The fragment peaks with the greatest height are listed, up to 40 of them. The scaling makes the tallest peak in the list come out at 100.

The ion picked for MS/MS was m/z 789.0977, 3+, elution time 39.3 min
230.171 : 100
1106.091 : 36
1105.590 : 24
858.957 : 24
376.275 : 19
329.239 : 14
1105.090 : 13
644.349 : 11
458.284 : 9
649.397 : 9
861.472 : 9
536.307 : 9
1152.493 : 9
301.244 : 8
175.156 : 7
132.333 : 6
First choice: (tmt)-VEGELSK(tmt)EEQELC(cam)K(tmt)
Assignment confidence: high, 90%
Elemental formula: C93[13C]12H176N21[15N]3O34S
Explained intensity: 69%
Cleavages seen: 6 of 13
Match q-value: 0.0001
Protein match: Uncharacterized protein ces2b (ces2b, A0A8M9PZ17)
Residues: 1000-1013
Interpreted peaks: y1 +K(tmt) 376.275, y2 +C(cam) 536.307, y3 +L 649.397, y10²⁺ 861.472, b1 +(tmt)-V 329.239, b2 +E 458.284, b4 +GE 644.349, b11²⁺ 858.957, a1 301.244, tag ion 230.171

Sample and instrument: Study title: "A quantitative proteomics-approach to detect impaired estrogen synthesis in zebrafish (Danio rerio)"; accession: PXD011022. The biological material was derived from Danio rerio. Conditions of this sample: material: liver; time: 21 days exposure. The peptides come from proteins digested with trypsin. For these measurements the instrument was Q Exactive.